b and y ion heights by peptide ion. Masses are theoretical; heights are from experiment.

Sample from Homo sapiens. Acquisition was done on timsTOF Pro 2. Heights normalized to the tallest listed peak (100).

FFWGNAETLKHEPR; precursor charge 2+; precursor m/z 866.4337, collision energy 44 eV
272.1717 ... 100 y2+ | 723.3250 ... 82 b6+ | 295.1441 ... 72 b2+ | 1009.5425 ... 71 y8+ | 481.2234 ... 67 b3+ | 852.3675 ... 62 b7+ |
538.2732 ... 59 y4+ | 880.4999 ... 55 y7+ | 401.2143 ... 54 y3+ | 1251.6440 ... 49 y11+ | 1080.5796 ... 46 y9+ | 666.3682 ... 37 y5+ |
779.4523 ... 36 y6+ | 953.4152 ... 9 b8+

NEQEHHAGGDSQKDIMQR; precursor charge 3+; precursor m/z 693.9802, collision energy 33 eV
709.8058 ... 100 b13++ | 918.9240 ... 89 y16++ | 721.8439 ... 79 y13++ | 560.7744 ... 77 y9++ | 653.3145 ... 73 y12++ | 503.2609 ... 69 y8++ |
983.4452 ... 62 y17++ | 790.4240 ... 61 y6+ | 775.3118 ... 53 b6+ | 638.2529 ... 41 b5+ | 1177.5630 ... 32 y10+ | 662.3290 ... 25 y5+ |
1075.4188 ... 22 b10+ | 1005.5146 ... 9 y8+

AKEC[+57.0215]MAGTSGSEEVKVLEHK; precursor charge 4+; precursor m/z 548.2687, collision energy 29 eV
489.2126 ... 100 b4+ | 625.3668 ... 86 y5+ | 377.2345 ... 85 y6++ | 671.3541 ... 80 y12++ | 491.2900 ... 78 y8++ | 426.7687 ... 77 y7++ |
599.3273 ... 72 y10++ | 750.3887 ... 72 y14++ | 785.9072 ... 71 y15++ | 721.8779 ... 66 y13++ | 526.2984 ... 65 y4+ | 329.1819 ... 63 b3+ |
620.2531 ... 60 b5+ | 627.8381 ... 58 y11++ | 1110.6154 ... 58 y9+ | 753.4617 ... 56 y6+ | 748.3116 ... 52 b7+ | 284.1717 ... 48 y2+ |
719.3029 ... 45 b14++ | 993.4128 ... 44 b10+ | 981.5728 ... 40 y8+ | 691.2902 ... 31 b6+ | 849.3593 ... 17 b8+ | 852.5302 ... 7 y7+

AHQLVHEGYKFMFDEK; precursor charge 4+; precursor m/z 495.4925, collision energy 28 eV
408.2116 ... 100 b7++ | 436.7223 ... 90 b8++ | 669.2913 ... 87 y5+ | 472.7310 ... 80 y7++ | 655.8356 ... 73 b11++ | 1035.5006 ... 73 b9+ |
686.3733 ... 70 b6+ | 391.1823 ... 69 y3+ | 549.3143 ... 68 b5+ | 582.3015 ... 63 b10++ | 209.1033 ... 60 b2+ | 276.1554 ... 59 y2+ |
450.2459 ... 59 b4+ | 715.8241 ... 56 y11++ | 538.2507 ... 53 y4+ | 944.4546 ... 36 y7+ | 337.1619 ... 34 b3+ | 647.2946 ... 34 y10++ |
816.3597 ... 21 y6+

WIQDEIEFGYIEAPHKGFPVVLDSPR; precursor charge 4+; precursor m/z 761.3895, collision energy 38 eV
587.3148 ... 100 y5+ | 272.1717 ... 90 y2+ | 441.7558 ... 84 y8++ | 686.3832 ... 72 y6+ | 785.3828 ... 72 b6+ | 474.2307 ... 71 y4+ |
359.2037 ... 67 y3+ | 914.4254 ... 63 b7+ | 824.9439 ... 58 y15++ | 428.2292 ... 53 b3+ | 1065.0625 ... 48 y19++ | 1118.5153 ... 48 b9+ |
1351.7480 ... 47 y12+ | 300.1707 ... 46 b2+ | 1186.1259 ... 45 y21++ | 882.5043 ... 44 y8+ | 991.5283 ... 44 y18++ | 1129.5494 ... 43 b19++ |
785.4516 ... 39 y7+ | 1081.0231 ... 38 b18++ | 543.2562 ... 38 b4+ | 724.9041 ... 38 y13++ | 1281.5786 ... 38 b10+ | 672.2988 ... 35 b5+ |
963.0176 ... 35 y17++ | 881.4860 ... 32 y16++ | 1029.5728 ... 30 y9+ | 760.4226 ... 29 y14++ | 1086.5942 ... 28 y10+ | 1214.6892 ... 27 y11+ |
1342.6733 ... 27 b23++ | 1061.4939 ... 27 b8+ | 676.3777 ... 26 y12++ | 1129.5839 ... 19 y20++ | 1250.6472 ... 14 y22++ | 1448.8009 ... 14 y13+

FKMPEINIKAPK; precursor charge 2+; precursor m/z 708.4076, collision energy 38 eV
1009.6041 ... 100 y9+ | 407.2112 ... 67 b3+ | 443.2976 ... 53 y4+ | 746.3906 ... 51 b6+ | 860.4335 ... 50 b7+ | 1140.6445 ... 46 y10+ |
1172.6497 ... 45 b10+ | 783.5087 ... 36 y7+ | 244.1656 ... 32 y2+ | 973.5176 ... 31 b8+ | 912.5513 ... 26 y8+ | 276.1707 ... 24 b2+ |
1269.7024 ... 19 b11+ | 1101.6125 ... 17 b9+ | 1268.7395 ... 15 y11+

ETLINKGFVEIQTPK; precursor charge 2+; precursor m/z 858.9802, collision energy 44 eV
344.1816 ... 100 b3+ | 1002.5618 ... 86 b9+ | 457.2657 ... 84 b4+ | 715.3985 ... 82 y6+ | 473.2718 ... 81 y4+ | 961.5353 ... 81 y8+ |
1373.7787 ... 75 y12+ | 586.3559 ... 72 y5+ | 1372.7471 ... 63 b12+ | 699.4036 ... 61 b6+ | 1131.6045 ... 60 b10+ | 814.4669 ... 57 y7+ |
1018.5568 ... 55 y9+ | 1260.6947 ... 52 y11+ | 903.4935 ... 46 b8+ | 1473.7948 ... 42 b13+ | 1244.6885 ... 41 b11+ | 571.3086 ... 28 b5+ |
345.2133 ... 24 y3+

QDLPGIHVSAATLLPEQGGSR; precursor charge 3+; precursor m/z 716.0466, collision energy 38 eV
730.3478 ... 100 y7+ | 504.2525 ... 47 y5+ | 365.6776 ... 46 y7++ | 474.2509 ... 46 b9++ | 357.1768 ... 41 b3+ | 761.3940 ... 41 b7+ |
843.4319 ... 39 y8+ | 643.8386 ... 33 y13++ | 1128.6007 ... 32 y11+ | 376.1939 ... 32 y4+ | 895.4814 ... 31 y18++ | 1057.5636 ... 31 y10+ |
652.3539 ... 31 b13++ | 761.9023 ... 29 y15++ | 381.2007 ... 28 b7++ | 952.0234 ... 28 y19++ | 1089.5687 ... 27 b11+ | 595.8118 ... 26 b12++ |
1416.7845 ... 26 b14+ | 1009.5369 ... 25 y20++ | 956.5160 ... 24 y9+ | 545.2880 ... 22 b11++ | 633.2951 ... 22 y6+ | 319.1725 ... 21 y3+ |
1018.5316 ... 16 b10+ | 1385.7383 ... 16 y14+ | 1199.6378 ... 11 y12+ | 1190.6165 ... 10 b12+ | 1303.7004 ... 8 b13+ | 860.4625 ... 4 b8+ |
1286.6699 ... 4 y13+